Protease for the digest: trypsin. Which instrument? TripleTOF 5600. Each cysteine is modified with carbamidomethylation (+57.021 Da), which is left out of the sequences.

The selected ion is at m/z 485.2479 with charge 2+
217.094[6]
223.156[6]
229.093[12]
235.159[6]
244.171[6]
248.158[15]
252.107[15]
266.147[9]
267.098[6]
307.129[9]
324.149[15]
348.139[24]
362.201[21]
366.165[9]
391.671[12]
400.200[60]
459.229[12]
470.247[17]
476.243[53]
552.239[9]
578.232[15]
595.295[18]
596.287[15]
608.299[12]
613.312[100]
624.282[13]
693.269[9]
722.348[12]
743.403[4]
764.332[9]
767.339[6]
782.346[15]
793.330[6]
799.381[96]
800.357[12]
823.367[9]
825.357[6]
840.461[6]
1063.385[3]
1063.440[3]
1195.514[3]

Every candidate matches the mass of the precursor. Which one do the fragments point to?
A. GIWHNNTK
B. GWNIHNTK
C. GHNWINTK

Answer: A
Compare the matched b and y ions: 8 for A, 4 for B and 4 for C.

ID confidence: 99%
Identified fragments: y2 248.158, y3 362.201, y4 476.243, y5 613.312, y6 799.381, y6(2+) 400.200, b5 608.299, b6 722.348, y4-17 459.229, y5-18 595.295, y5-17 596.287, y6-17 782.346, int. NN 229.093